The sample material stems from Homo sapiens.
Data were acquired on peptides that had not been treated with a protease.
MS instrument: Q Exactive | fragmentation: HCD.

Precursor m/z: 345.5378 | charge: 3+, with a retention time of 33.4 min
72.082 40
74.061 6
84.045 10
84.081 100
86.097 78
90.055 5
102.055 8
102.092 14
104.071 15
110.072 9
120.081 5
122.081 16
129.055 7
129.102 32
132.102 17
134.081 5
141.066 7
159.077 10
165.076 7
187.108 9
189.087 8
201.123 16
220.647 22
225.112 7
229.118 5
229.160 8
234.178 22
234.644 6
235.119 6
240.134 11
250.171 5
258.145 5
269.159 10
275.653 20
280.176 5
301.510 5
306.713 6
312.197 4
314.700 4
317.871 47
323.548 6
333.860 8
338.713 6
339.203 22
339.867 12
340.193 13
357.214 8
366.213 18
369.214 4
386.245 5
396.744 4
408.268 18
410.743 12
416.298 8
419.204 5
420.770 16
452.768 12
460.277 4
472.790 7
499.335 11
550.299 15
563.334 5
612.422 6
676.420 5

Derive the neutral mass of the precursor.
Computed: 1033.592 Da. Method: (m/z − 1.00728) × 3.

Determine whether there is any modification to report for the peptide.
No, there is none to report.

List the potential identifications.
KEKVPSPHL (prob. 99%)

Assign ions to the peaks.
72.082 (immonium V) | 84.045 (immonium E-18) | 84.081 (immonium K-17) | 86.097 (immonium L/I) | 102.055 (immonium E) | 110.072 (immonium H) | 132.102 (y1) | 234.644 (b4-17^2) | 240.134 (b2-18) | 258.145 (b2) | 269.159 (y2) | 275.653 (y5^2) | 339.203 (int. EKV-18) | 357.214 (int. EKV) | 366.213 (y3) | 369.214 (b3-17) | 419.204 (int. PSPH) | 550.299 (y5)